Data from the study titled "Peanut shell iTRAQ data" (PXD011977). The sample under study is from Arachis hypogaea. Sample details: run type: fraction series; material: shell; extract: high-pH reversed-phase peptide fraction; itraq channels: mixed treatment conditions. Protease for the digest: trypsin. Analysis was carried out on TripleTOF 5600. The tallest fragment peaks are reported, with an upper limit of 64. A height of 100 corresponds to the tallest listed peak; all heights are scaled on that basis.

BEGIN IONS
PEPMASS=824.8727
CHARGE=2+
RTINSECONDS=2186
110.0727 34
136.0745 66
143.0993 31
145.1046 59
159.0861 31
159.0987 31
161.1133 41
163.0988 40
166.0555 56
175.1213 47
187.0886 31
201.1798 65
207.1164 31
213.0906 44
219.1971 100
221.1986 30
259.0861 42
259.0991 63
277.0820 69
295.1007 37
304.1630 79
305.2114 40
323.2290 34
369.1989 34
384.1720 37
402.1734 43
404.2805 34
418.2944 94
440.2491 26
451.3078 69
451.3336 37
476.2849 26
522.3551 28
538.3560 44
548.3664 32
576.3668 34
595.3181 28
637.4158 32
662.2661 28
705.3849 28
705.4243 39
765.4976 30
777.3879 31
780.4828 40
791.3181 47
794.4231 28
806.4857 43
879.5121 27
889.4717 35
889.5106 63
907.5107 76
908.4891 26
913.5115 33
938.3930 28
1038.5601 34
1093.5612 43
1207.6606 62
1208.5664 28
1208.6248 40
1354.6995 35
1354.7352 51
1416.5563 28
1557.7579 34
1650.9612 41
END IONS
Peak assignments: 166.0555: y1 | 295.1007: y2 | 418.2944: b1 | 576.3668: b3 | 705.4243: b4 | 806.4857: b5 | 907.5107: b6 | 1093.5612: b7 | 1207.6606: b8 | 1354.6995: b9 | 277.0820: y2-18 | 889.5106: b6-18 | 548.3664: a3 | 879.5121: a6 | 305.2114: intact tag
Candidates, best first:
  [iTRAQ8plex]-LSAETTWNFEM[Oxidation] - 0.99
Chemical formula: C66[13C]7H109N16[15N]O24S
Precursor mass error: -27.2 ppm
Matched intensity: 28%
Source protein: Uncharacterized protein (Ahy_B06g086102, A0A444YWP8)
Residues: 204-214
Organism: Arachis hypogaea
Observed mass: 1647.731 Da
Order taken from the database: S2-A3